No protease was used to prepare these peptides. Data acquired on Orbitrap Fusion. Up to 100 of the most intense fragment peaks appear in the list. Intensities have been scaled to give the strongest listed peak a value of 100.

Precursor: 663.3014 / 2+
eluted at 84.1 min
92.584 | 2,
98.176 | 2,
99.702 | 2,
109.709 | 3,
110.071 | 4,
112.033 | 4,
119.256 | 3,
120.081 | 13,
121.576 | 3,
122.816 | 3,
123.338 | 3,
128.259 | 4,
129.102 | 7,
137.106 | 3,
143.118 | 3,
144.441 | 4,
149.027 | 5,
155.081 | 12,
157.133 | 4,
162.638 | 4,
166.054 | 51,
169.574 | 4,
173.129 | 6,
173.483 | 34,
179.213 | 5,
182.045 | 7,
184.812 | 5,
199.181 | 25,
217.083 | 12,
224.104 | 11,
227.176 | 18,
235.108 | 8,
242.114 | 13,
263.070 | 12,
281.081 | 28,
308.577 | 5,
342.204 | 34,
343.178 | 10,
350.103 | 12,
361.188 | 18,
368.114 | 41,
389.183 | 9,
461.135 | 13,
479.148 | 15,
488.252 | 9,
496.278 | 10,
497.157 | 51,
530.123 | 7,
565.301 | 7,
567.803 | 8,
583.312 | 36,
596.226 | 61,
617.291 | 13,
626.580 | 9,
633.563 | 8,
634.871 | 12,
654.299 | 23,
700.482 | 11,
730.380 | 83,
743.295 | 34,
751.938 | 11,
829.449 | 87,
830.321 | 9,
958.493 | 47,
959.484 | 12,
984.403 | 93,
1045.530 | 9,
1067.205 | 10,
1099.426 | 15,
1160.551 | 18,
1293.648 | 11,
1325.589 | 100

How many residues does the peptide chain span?
12 residues long.

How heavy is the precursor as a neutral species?
In daltons, 1324.588, from (m/z − 1.00728) × 2.

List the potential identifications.
  LLDPGSFVESDM[Oxidation] [near certain, 99%]

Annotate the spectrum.
y1 166.05 | y2 281.08 | y3 368.11 | y4 497.16 | y5 596.23 | y6 743.30 | y7 830.32 | y9 984.40 | y10 1099.43 | b2 227.18 | b3 342.20 | b5 496.28 | b6 583.31 | b7 730.38 | b8 829.45 | b9 958.49 | b10 1045.53 | b11 1160.55 | y2-CH4SO 217.08 | y2-H2O 263.07 | y3-H2O 350.10 | y4-H2O 479.15 | b6-H2O 565.30 | a2 199.18 | prec-H2O^2 654.30 | internal PG 155.08 | internal PGS-H2O 224.10 | internal SF 235.11 | internal PGS 242.11 | internal PGSF 389.18 | internal PGSFV 488.25 | internal PGSFVE 617.29 | imm(F) 120.08

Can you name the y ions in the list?
y1, y2, y3, y4, y5, y6, y7, y9 and y10.

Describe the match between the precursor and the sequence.
theoretical_mz=663.3001; error=+1.9 ppm.

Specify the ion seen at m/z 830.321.
At m/z 830.321: y7, corresponding to the last 7 residues (SFVESDM), charge 1+.